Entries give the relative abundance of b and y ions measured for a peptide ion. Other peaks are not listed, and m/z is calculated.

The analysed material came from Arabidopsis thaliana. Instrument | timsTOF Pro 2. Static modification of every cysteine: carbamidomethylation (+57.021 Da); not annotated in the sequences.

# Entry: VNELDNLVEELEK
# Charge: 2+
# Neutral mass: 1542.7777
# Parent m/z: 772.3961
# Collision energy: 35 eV
# mz,INTENSITY,annotation
1330.67,47,y11
1201.63,62,y10
1088.55,62,y9
973.52,59,y8
897.47,51,b8
859.48,52,y7
746.39,76,y6
685.32,49,b6
647.32,100,y5
571.27,37,b5
518.28,68,y4
343.16,63,b3

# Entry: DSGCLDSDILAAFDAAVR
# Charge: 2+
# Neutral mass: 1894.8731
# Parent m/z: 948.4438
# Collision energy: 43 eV
# mz,INTENSITY,annotation
1365.60,22,b13
1363.69,23,y13
1248.66,17,y12
1161.63,37,y11
1147.49,52,b11
1076.46,41,b10
1046.60,36,y10
963.37,38,b9
933.52,71,y9
850.29,84,b8
820.43,47,y8
749.39,66,y7
735.26,73,b7
678.36,100,y6
648.23,25,b6
533.20,16,b5
531.29,12,y5
420.12,68,b4
416.26,28,y4

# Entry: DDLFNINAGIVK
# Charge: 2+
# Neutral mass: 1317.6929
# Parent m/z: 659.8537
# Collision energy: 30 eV
# mz,INTENSITY,annotation
975.56,51,y9
828.49,82,y8
714.45,100,y7
601.37,69,y6
491.21,100,b4
487.32,25,y5

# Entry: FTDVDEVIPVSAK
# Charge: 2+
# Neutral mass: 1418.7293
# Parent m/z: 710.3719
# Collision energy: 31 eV
# mz,INTENSITY,annotation
1272.67,47,y12
1171.62,99,y11
957.53,39,y9
842.50,70,y8
806.36,88,b7
713.46,95,y7
707.29,100,b6
614.39,66,y6
578.25,71,b5
501.30,84,y5
463.22,51,b4
364.15,86,b3
249.12,80,b2

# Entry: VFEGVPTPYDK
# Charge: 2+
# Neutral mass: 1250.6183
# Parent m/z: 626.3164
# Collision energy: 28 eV
# mz,INTENSITY,annotation
1152.56,35,y10
1005.49,100,y9
876.45,56,y8
819.42,10,y7
720.36,73,y6
623.30,38,y5
532.28,57,b5
522.26,47,y4
433.21,44,b4
376.19,17,b3

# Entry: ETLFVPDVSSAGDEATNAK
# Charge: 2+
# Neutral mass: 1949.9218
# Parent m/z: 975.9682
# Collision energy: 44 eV
# mz,INTENSITY,annotation
1361.62,44,y14
1149.54,55,y12
1050.47,7,y11
963.44,96,y10
901.47,54,b8
748.35,52,y7
633.32,68,y6
590.32,83,b5
491.25,7,b4
344.18,100,b3

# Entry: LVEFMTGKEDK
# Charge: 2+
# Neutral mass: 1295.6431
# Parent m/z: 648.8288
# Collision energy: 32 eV
# mz,INTENSITY,annotation
1084.50,67,y9
955.46,37,y8
906.48,42,b8
808.39,95,y7
677.35,54,y6
576.30,75,y5
391.18,50,y3
342.20,100,b3
213.16,79,b2

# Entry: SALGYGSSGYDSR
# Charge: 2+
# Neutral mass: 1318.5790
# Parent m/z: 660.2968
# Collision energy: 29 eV
# mz,INTENSITY,annotation
1058.44,8,b11
1048.43,16,y10
991.41,20,y9
828.35,55,y8
771.33,36,y7
684.29,45,y6
597.26,37,y5
549.27,31,b6
492.25,31,b5
377.18,26,y3
329.18,100,b4
272.16,8,b3
262.15,48,y2